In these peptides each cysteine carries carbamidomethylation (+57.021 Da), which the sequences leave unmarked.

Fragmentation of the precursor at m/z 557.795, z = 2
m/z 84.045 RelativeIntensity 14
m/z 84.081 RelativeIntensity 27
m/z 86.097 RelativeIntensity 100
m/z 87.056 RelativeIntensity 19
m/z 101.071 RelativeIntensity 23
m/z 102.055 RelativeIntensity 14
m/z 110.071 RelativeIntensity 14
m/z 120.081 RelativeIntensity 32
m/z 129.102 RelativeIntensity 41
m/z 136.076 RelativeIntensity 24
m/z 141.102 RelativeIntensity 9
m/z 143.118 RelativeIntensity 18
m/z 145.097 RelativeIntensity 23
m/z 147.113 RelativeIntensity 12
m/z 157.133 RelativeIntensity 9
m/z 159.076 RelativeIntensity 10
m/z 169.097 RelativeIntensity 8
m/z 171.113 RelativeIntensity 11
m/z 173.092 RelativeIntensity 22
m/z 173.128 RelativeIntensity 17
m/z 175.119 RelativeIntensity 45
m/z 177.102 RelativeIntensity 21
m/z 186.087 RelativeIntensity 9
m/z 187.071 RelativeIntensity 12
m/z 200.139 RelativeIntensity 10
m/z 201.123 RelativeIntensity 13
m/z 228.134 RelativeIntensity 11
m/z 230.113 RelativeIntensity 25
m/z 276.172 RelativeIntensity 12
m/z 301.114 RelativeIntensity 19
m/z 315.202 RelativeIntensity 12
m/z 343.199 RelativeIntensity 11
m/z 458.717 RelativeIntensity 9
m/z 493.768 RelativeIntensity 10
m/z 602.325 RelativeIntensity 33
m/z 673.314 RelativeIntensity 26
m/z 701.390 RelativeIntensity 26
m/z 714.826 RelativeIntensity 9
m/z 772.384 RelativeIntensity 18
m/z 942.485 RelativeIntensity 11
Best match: GENLVLNAER
Estimated confidence: 0.99
Competing matches: none in contention
Modifications: none
Calculated mass: 1113.5778 Da
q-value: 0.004
Termini: one end was not made by the enzyme
Interpreted peaks:
m/z 84.045 RelativeIntensity 14 ann Imm-E-H2O
m/z 84.081 RelativeIntensity 27 ann ?
m/z 86.097 RelativeIntensity 100 ann Imm-L/I
m/z 87.056 RelativeIntensity 19 ann Imm-N
m/z 101.071 RelativeIntensity 23 ann ?
m/z 102.055 RelativeIntensity 14 ann Imm-E
m/z 110.071 RelativeIntensity 14 ann ?
m/z 120.081 RelativeIntensity 32 ann ?
m/z 129.102 RelativeIntensity 41 ann ?
m/z 136.076 RelativeIntensity 24 ann ?
m/z 141.102 RelativeIntensity 9 ann ?
m/z 143.118 RelativeIntensity 18 ann ?
m/z 145.097 RelativeIntensity 23 ann ?
m/z 147.113 RelativeIntensity 12 ann ?
m/z 157.133 RelativeIntensity 9 ann ?
m/z 159.076 RelativeIntensity 10 ann a2
m/z 169.097 RelativeIntensity 8 ann ?
m/z 171.113 RelativeIntensity 11 ann ?
m/z 173.092 RelativeIntensity 22 ann ?
m/z 173.128 RelativeIntensity 17 ann ?
m/z 175.119 RelativeIntensity 45 ann y1
m/z 177.102 RelativeIntensity 21 ann ?
m/z 186.087 RelativeIntensity 9 ann ?
m/z 187.071 RelativeIntensity 12 ann b2
m/z 200.139 RelativeIntensity 10 ann ?
m/z 201.123 RelativeIntensity 13 ann ?
m/z 228.134 RelativeIntensity 11 ann ?
m/z 230.113 RelativeIntensity 25 ann ?
m/z 276.172 RelativeIntensity 12 ann ?
m/z 301.114 RelativeIntensity 19 ann b3
m/z 315.202 RelativeIntensity 12 ann ?
m/z 343.199 RelativeIntensity 11 ann ?
m/z 458.717 RelativeIntensity 9 ann ?
m/z 493.768 RelativeIntensity 10 ann ?
m/z 602.325 RelativeIntensity 33 ann y5
m/z 673.314 RelativeIntensity 26 ann ?
m/z 701.390 RelativeIntensity 26 ann y6
m/z 714.826 RelativeIntensity 9 ann ?
m/z 772.384 RelativeIntensity 18 ann ?
m/z 942.485 RelativeIntensity 11 ann ?

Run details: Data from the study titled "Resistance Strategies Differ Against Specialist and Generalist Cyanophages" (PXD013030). Conditions of this sample: organism: Synechococcus; treatment: cyanophage infection. Protein digestion was performed with trypsin. Instrument: Q Exactive, HCD.